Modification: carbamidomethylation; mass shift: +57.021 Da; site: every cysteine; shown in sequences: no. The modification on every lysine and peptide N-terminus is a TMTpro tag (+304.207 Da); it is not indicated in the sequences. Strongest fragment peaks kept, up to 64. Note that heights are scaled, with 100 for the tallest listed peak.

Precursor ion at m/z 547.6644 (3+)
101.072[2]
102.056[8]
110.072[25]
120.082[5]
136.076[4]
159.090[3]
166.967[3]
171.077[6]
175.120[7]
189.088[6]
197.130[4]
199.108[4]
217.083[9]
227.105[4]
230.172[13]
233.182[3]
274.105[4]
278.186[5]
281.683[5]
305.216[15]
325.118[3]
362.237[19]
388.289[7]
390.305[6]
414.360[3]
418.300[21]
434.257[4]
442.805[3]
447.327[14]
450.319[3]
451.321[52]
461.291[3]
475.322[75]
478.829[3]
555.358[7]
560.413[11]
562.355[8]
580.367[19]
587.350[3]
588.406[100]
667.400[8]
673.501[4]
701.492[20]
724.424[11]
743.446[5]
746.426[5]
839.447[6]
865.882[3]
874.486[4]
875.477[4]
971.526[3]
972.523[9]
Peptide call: GILLTDGSEK
Estimated probability: 99%
PTMs: only the fixed ones
Formula: C60[13C]14H127N13[15N]4O23
Calculated mass: 1639.9642 Da
Bonds covered: 9 of 9
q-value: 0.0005
Protein: SWI/SNF-related matrix-associated actin-dependent regulator of chromatin subfamily A member 2 (Smarca2, Q6DIC0)
Neutral mass: 1639.971 Da
Order not shown by the fragments: none
Interpreted peaks: 588.41 (b3), 475.32 (b2), 451.32 (y1), 701.49 (b4), 580.37 (y2), 362.24 (b1), 305.22 (tag ion), 447.33 (a2), 724.42 (y4), 560.41 (a3), 217.08 (int(TD)), 102.06 (imm(E)), 667.40 (y3), 562.36 (y2-18), 839.45 (y5), 189.09 (int(TD-28)), 281.68 (y2-18^2+), 274.11 (int(TDG)), 673.50 (a4)

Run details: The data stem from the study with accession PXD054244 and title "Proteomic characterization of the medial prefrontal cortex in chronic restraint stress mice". Organism(s): Mus musculus. Recorded for this sample: material: medial prefrontal cortex. Cleaved with trypsin. Spectrometer: Orbitrap Fusion Lumos.